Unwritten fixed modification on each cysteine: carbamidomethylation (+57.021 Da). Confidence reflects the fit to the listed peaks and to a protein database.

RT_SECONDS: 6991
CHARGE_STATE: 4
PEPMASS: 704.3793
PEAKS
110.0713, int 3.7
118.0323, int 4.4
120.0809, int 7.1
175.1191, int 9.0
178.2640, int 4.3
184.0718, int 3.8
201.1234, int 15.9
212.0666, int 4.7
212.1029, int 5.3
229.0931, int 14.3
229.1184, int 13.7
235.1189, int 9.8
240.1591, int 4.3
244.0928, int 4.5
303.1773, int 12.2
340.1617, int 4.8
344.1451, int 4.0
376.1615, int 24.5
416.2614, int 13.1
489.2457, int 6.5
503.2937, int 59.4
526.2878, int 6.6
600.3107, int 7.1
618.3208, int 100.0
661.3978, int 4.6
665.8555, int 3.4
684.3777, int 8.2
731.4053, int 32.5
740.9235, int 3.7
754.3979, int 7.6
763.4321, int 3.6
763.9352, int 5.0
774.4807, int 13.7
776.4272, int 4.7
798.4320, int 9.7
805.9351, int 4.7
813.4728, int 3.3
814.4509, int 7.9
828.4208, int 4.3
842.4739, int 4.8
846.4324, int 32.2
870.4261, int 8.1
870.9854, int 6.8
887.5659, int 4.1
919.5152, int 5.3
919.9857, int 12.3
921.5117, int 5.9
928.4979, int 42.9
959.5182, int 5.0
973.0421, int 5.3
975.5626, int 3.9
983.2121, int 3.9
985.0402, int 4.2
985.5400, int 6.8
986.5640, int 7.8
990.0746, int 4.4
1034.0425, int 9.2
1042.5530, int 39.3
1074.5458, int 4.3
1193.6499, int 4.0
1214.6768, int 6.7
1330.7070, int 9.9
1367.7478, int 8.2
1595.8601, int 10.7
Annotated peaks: 175.1191: y1 | 303.1773: y2 | 416.2614: y3 | 503.2937: y4 | 618.3208: y5 | 731.4053: y6 | 846.4324: y7 | 959.5182: y8 | 1074.5458: y9 | 973.0421: y17++ | 229.0931: b2 | 376.1615: b3 | 489.2457: b4 | 870.4261: b7 | 1193.6499: b10 | 1330.7070: b11 | 665.8555: b11++ | 870.9854: b15++ | 928.4979: b16++ | 985.0402: b17++ | 1042.5530: b18++ | 600.3107: y5-H2O | 828.4208: y7-H2O | 212.0666: b2-NH3 | 805.9351: b14-NH3++ | 919.9857: b16-NH3++ | 1034.0425: b18-NH3++ | 201.1234: int. SL | 229.1184: int. LD | 235.1189: int. PH | 344.1451: int. DLD | 526.2878: int. PSLLD | 110.0713: immonium H | 120.0809: immonium F | 985.5400: b17++ 13C
Peptide call: NNFLPHFPIIHPSLLDLDLDSLQR - very strong, 99%
Modified residues: none; Molecular formula: C130H200N34O36; Intensity explained: 76%; Backbone bonds with an ion: 15 of 23; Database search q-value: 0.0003; Protein match: Regulatory protein ADR1 (ADR1, P07248); Protein positions: 646-669; Taxon: Saccharomyces cerevisiae; Neutral mass: 2813.488 Da; Order not fixed by the main ion series: P5-F7, P8-I10, P12-L15

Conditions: The sample was sourced from Saccharomyces cerevisiae. Sample conditions: material: recombinant full-length Sgo1 with condensin holo-complex; treatment: BS3 crosslinking; extract: gel band, GluC then trypsin digest. Digestion: trypsin. Instrument for these spectra: Orbitrap Fusion Lumos.